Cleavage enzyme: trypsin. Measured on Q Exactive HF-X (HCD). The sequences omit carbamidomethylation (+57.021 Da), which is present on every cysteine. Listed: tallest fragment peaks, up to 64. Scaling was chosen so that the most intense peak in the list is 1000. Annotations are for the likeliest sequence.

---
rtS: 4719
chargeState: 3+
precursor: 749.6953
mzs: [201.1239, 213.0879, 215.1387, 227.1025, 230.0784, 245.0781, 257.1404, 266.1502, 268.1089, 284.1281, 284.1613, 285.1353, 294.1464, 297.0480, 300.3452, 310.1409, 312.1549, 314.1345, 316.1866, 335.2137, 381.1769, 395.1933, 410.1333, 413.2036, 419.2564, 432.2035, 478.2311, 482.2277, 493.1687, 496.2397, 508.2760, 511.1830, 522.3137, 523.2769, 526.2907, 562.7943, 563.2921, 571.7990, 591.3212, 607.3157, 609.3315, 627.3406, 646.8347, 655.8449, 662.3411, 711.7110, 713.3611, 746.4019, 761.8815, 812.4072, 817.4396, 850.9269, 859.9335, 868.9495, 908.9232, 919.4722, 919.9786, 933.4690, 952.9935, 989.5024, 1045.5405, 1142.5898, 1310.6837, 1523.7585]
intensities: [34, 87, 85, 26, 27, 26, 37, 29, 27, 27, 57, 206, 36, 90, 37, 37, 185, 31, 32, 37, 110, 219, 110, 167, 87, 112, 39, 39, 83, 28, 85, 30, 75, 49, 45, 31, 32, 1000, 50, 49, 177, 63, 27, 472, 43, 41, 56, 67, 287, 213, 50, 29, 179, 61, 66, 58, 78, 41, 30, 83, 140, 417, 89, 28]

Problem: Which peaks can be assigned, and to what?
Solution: int PD (213.0879) | int LT (215.1387) | int PAP (266.1502) | b2 (297.0480) | int PDP (310.1409) | b3-H3PO4 (312.1549) | int TPD (314.1345) | int TLT (316.1866) | int PDPA (381.1769) | b3 (410.1333) | b4-H3PO4 (413.2036) | int PDPAP (478.2311) | b4-H2O (493.1687) | b4 (511.1830) | y4 (522.3137) | y9^2 (523.2769) | b5-H3PO4 (526.2907) | y10-H2O^2 (562.7943) | y10-NH3^2 (563.2921) | y10^2 (571.7990) | y11^2 (607.3157) | b6-H3PO4 (627.3406) | y12-H2O^2 (646.8347) | y12^2 (655.8449) | y13^2 (713.3611) | y6 (746.4019) | y14^2 (761.8815) | y15^2 (812.4072) | y7 (817.4396) | y16-H2O^2 (859.9335) | y16^2 (868.9495) | y17^2 (919.4722) | y17^2 isotope (919.9786) | y9 (1045.5405) | y10 (1142.5898) | y12 (1310.6837)

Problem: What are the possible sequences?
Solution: S(+79.97)ELTLTPDPAPPMAHSPLHR, 99%

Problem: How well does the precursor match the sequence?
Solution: The computed m/z is 749.6924; the error is therefore +3.8 ppm.

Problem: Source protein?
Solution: Sphingosine kinase 2 (SPHK2, Q9NRA0), residues 399 to 418.

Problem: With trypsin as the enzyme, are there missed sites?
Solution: The peptide contains none.